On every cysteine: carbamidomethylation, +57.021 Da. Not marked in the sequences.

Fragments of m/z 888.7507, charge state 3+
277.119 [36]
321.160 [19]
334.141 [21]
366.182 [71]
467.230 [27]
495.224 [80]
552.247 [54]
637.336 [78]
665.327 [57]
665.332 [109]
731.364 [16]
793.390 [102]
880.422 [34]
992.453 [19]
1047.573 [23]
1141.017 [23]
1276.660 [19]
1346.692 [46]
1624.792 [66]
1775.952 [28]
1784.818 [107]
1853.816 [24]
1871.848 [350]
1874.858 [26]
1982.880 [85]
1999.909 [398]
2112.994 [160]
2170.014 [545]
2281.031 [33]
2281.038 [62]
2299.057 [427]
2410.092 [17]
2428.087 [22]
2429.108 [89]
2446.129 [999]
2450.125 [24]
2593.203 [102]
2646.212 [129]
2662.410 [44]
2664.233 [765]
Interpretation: AFFEGLQSCYDANNSEESKNIIK, probability 99%
Modifications: only the fixed ones; Formula: C115H174N30O41S; Monoisotopic mass: 2663.2173 Da; Bond coverage: 12 of 22; Species: Chryseobacterium nematophagum; Precursor neutral mass: 2663.230 Da
Matched peaks:
y9+	1047.573
y12+ +ANN	1346.692
y13++ +D	731.364
y14+ +Y	1624.792
y15+ +C	1784.818
y16+ +S	1871.848
y17+ +Q	1999.909
y18+ +L	2112.994
y19+ +G	2170.014
y20+ +E	2299.057
y21+ +F	2446.129
y22+ +F	2593.203
b3+ +AFF	366.182
b4+ +E	495.224
b5+ +G	552.247
b6+ +L	665.327
b7+ +Q	793.390
b8+ +S	880.422
y12-NH3++	665.332
y17-NH3+	1982.880
y20-H2O+	2281.038
y20-H2O++	1141.017
y21-NH3+	2429.108
a4+	467.230
a6+	637.336
precursor+	2664.233
internal FE	277.119
internal FEG	334.141

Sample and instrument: Organism of origin: Chryseobacterium nematophagum. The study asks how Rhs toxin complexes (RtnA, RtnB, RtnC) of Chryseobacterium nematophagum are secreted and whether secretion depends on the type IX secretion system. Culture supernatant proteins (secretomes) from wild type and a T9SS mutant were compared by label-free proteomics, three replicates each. Conditions of this sample: material: culture supernatant (secreted proteins); genotype: wild type; time: overnight culture; extract: TCA precipitation. The proteins were cleaved with trypsin. The spectra were recorded on timsTOF HT.